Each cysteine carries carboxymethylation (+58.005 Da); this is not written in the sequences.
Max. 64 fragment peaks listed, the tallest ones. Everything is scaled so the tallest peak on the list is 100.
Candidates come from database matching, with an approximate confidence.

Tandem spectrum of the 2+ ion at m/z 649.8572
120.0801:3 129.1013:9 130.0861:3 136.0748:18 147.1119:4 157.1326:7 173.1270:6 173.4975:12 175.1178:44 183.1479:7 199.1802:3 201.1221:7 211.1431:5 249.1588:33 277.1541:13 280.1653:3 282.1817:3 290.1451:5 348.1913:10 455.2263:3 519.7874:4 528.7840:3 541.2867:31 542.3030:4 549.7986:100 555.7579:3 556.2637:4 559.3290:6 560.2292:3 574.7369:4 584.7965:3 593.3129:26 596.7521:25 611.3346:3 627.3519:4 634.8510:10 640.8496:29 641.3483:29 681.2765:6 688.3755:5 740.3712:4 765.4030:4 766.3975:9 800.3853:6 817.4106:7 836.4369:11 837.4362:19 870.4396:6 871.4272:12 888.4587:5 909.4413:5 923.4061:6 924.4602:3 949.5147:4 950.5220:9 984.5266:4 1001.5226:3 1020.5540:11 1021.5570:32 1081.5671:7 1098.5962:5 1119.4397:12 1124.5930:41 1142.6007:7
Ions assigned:
- 549.7986: y(9)^2
- 175.1178: y(1)
- 1124.5930: b(10)
- 541.2867: y(9)-NH3^2
- 641.3483: parent-NH3^2
- 640.8496: parent-H2O^2
- 593.3129: y(10)^2
- 871.4272: y(7)-NH3
- 201.1221: b(2)
- 1081.5671: y(9)-NH3
- 183.1479: int PL-CO
- 817.4106: y(6)
- 173.1270: a(2)
- 800.3853: y(6)-NH3
- 559.3290: y(4)
- 870.4396: y(7)-H2O
- 1098.5962: y(9)
- 888.4587: y(7)
- 211.1431: int PL
- 688.3755: y(5)
- 290.1451: y(2)
- 984.5266: y(8)-NH3
- 740.3712: b(7)
- 542.3030: y(4)-NH3
- 584.7965: y(10)-NH3^2
- 282.1817: int PLA
- 1001.5226: y(8)
- 280.1653: b(3)-H2O
- 611.3346: b(6)
Hits:
1. LSPLAEELRDR [0.99]
Formula: C55H95N17O19; Bond coverage: 9 of 10; Observed mass: 1297.700 Da; Order not shown by the fragments: L8-R9
Looks chimeric with: YIAIASTTVETK, 2+, precursor 648.86. Ions: y(1) 147.1119, b(2) 277.1541, b(3) 348.1913, y(8) 836.4369, y(9) 949.5147, y(10) 1020.5540

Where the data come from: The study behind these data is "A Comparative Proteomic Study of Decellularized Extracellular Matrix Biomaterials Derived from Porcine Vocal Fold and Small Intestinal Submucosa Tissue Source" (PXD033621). Biological source: Sus scrofa. The sample: material: vocal fold; treatment: native (not decellularized). Proteins were subjected to digestion with trypsin. The spectra were recorded on Orbitrap Fusion.